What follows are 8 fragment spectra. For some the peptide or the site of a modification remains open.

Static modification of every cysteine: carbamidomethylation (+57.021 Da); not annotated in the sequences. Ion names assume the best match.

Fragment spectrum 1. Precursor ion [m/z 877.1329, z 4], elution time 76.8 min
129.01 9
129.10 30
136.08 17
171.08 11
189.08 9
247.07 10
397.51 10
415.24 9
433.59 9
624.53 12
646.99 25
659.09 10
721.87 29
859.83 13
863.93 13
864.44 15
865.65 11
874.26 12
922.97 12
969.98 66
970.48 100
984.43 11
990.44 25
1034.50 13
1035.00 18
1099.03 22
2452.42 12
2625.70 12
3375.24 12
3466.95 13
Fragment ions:
mz,ion
136.08,Imm-Y
247.07,b2+
646.99,y15+++
863.93,y13++
864.44,y13++ 13C
969.98,y15++
970.48,y15++ 13C
1034.50,y16++
1035.00,y16++ 13C
1099.03,y17++
Peptide candidates: {"DMYKPEDGEDEEEPDWVKQEREQFTGYR": "tentative, 60%"}

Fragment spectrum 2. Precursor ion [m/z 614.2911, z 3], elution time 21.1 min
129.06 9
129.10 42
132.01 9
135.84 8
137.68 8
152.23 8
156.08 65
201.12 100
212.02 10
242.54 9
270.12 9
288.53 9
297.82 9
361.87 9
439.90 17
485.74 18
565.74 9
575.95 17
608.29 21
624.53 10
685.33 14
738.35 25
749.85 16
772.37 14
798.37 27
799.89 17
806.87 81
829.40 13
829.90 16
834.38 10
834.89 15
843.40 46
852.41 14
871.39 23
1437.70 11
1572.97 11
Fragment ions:
mz,ion
156.08,y1+
201.12,a2+
485.74,y9++
575.95,y16+++
608.29,parent-H2O+++
685.33,b6+
749.85,y14++
772.37,y7+
798.37,y15-NH3++
799.89,b15++
806.87,y15++
834.38,b16-H2O++
834.89,b16-NH3++
843.40,b16++
871.39,b8+
Peptide candidates: {"DINEGRGEPTASRNTSH": "fairly confident, 90%"}
Modified residues: none
Precursor error: +3.0 ppm
Protein's organism: Trichoplusia ni

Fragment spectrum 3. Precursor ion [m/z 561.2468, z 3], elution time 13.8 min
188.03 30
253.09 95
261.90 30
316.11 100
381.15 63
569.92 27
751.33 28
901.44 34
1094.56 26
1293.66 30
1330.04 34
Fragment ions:
mz,ion
253.09,b2+
316.11,y2+
381.15,b3+
751.33,y6+
Peptide candidates: {"DHQVAEHNQVAHHC": "fairly confident, 90%"}
Modified residues: only the fixed ones
Precursor error: +0.6 ppm
Protein's organism: Trichoplusia ni

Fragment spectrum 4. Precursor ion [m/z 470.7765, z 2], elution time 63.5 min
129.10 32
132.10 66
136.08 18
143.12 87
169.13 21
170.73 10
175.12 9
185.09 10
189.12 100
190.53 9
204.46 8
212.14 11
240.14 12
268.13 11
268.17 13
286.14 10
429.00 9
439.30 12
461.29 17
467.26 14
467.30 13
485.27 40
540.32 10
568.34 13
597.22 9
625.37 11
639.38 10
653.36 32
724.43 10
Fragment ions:
mz,ion
132.10,y1+
185.09,b2+
189.12,y2+
240.14,int. APA
268.13,b3-H2O+
268.17,int. PAV
286.14,b3+
467.26,b5-H2O+
485.27,b5+
625.37,a7+
653.36,b7+
Peptide candidates: {"(ac)-AATKAPAVGI": "confident, 99%"}
Modified residues: acetylation on the N-terminus
Precursor error: -0.5 ppm

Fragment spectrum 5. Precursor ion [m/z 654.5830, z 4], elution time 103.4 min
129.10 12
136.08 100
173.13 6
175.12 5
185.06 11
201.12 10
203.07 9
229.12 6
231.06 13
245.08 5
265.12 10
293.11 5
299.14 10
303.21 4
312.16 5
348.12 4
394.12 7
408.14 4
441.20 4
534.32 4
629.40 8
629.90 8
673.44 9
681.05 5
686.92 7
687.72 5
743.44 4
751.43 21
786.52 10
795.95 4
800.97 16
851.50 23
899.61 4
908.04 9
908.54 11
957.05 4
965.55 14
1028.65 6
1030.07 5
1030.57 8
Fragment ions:
mz,ion
136.08,Imm-Y
173.13,int. TV-CO
175.12,y1+
201.12,int. TV
203.07,a2+
229.12,int. DL
231.06,b2+
245.08,int. ED
265.12,int. YE-CO
293.11,int. YE
303.21,y2+
394.12,b3+
408.14,int. YED
534.32,y13+++
629.40,y10++
629.90,y10++ 13C
673.44,y5+
686.92,y11++
751.43,y12++
786.52,y6+
800.97,y13++
851.50,y14++
899.61,y7+
908.04,y15++
908.54,y15++ 13C
965.55,y16++
1028.65,y8+
1030.07,y17++
1030.57,y17++ 13C
Peptide candidates: {"DDYYEDLTVEDTKEIIEKLKR": "confident, 99%"}
Modified residues: none
Precursor error: +0.6 ppm
Protein's organism: Trichoplusia ni

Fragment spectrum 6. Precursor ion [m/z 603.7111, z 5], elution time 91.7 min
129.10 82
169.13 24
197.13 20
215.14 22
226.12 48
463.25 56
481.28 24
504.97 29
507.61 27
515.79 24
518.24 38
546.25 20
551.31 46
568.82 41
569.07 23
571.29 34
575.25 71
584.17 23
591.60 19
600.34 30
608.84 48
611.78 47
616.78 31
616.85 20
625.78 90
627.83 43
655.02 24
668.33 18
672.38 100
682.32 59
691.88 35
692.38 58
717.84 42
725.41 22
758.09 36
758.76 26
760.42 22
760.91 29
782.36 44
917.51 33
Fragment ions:
mz,ion
518.24,b8++
551.31,y14+++
575.25,b9++
616.78,b10-H2O++
625.78,b10++
682.32,b11++
717.84,b12++
782.36,b13++
Peptide candidates: {"DRRSNYNENTLAELTNKIHLLEEKN": "fairly confident, 90%"}
Modified residues: none
Precursor error: -0.9 ppm
Protein's organism: Trichoplusia ni

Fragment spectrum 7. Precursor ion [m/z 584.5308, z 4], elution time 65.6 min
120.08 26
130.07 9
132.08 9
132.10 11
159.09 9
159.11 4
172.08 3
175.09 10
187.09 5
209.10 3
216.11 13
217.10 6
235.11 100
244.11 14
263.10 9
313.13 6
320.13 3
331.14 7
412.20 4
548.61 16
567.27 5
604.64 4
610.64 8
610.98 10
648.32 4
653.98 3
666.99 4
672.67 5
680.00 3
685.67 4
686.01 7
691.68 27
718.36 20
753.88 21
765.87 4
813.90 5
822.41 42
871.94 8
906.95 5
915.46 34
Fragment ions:
mz,ion
120.08,Imm-F
132.10,y1+
159.09,Imm-W
209.10,int. HA
216.11,int. GW-CO
235.11,a2+
244.11,int. GW
263.10,b2+
313.13,int. GWS-H2O
320.13,b3+
331.14,int. GWS
548.61,y14+++
610.64,y16+++
610.98,y16+++ 13C
672.67,y17+++
691.68,y18+++
718.36,y12++
753.88,y13++
813.90,y14-NH3++
822.41,y14++
871.94,y15++
906.95,y16-NH3++
915.46,y16++
Peptide candidates: {"DFGWSVHAPSERRKTMCGTL": "fairly confident, 90%"}
Modified residues: only the fixed ones
Precursor error: -2.4 ppm
Protein's organism: Trichoplusia ni

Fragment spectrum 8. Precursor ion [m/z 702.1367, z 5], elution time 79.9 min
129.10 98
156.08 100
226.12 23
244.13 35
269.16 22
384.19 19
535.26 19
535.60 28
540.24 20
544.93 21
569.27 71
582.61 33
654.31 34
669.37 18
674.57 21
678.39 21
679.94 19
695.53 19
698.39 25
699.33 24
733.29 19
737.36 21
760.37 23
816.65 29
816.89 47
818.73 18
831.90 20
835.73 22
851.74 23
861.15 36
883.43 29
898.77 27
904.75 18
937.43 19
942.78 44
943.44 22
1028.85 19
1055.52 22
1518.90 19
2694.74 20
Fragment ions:
mz,ion
156.08,y1+
226.12,b2-H2O+
244.13,b2+
269.16,y2+
384.19,y3+
569.27,y5+
582.61,b16+++
654.31,y12++
737.36,y14-H2O++
831.90,y16++
851.74,b24+++
883.43,y8+
937.43,y9-NH3+
1055.52,y10+
Peptide candidates: {"DKTSEAKDKASEFGHNVGNAIHDTASNIGQDLH": "fairly confident, 90%"}
Modified residues: none
Precursor error: +0.4 ppm
Protein's organism: Trichoplusia ni

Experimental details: The sample is from Trichoplusia ni. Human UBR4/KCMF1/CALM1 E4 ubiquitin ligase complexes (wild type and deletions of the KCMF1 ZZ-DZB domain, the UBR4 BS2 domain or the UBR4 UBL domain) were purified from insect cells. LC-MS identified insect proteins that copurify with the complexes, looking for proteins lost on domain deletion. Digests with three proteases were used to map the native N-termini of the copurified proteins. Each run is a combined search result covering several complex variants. Sample details: strain: High Five cells; material: purified recombinant human UBR4/KCMF1/CALM1 complex with copurified insect proteins; extract: HisTrap affinity and size-exclusion purification. Digest: Asp-N. Instrument: Orbitrap Exploris 480; fragmentation: HCD.